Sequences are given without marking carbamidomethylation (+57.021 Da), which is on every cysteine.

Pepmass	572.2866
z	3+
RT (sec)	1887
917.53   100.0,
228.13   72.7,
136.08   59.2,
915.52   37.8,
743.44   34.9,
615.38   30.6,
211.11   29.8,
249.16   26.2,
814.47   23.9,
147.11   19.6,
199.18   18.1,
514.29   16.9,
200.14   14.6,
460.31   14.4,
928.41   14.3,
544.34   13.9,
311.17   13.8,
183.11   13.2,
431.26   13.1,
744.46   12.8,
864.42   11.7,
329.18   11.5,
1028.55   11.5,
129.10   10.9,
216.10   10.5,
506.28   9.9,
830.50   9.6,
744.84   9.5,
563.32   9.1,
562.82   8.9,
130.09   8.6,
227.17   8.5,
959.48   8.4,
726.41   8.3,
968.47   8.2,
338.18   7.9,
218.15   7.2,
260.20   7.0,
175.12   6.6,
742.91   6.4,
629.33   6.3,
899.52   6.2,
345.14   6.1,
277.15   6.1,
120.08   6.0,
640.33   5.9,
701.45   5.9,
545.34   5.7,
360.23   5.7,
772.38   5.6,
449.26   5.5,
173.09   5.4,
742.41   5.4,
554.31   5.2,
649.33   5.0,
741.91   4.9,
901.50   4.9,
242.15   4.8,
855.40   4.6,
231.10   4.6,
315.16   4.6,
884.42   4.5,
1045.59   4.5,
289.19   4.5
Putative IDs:
1. LLDAEDVDVTRPDEK (60%)
Observed mass: 1713.838 Da
Matched peaks:
147.11: y1
199.18: a2
129.10: y1-H2O
744.84: y13^2
130.09: y1-NH3
227.17: b2
959.48: y8

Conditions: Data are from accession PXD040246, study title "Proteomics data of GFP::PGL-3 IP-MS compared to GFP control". The sample was obtained from Caenorhabditis elegans. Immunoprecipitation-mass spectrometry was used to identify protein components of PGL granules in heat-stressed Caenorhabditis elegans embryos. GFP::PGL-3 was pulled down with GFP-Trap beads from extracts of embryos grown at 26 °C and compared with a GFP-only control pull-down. Experimental condition: material: embryos; treatment: heat stress (26 °C); extract: GFP-Trap immunoprecipitation. The proteins underwent trypsin digestion. Mass spectrometer: Orbitrap Exploris 480. Fragmentation method: HCD.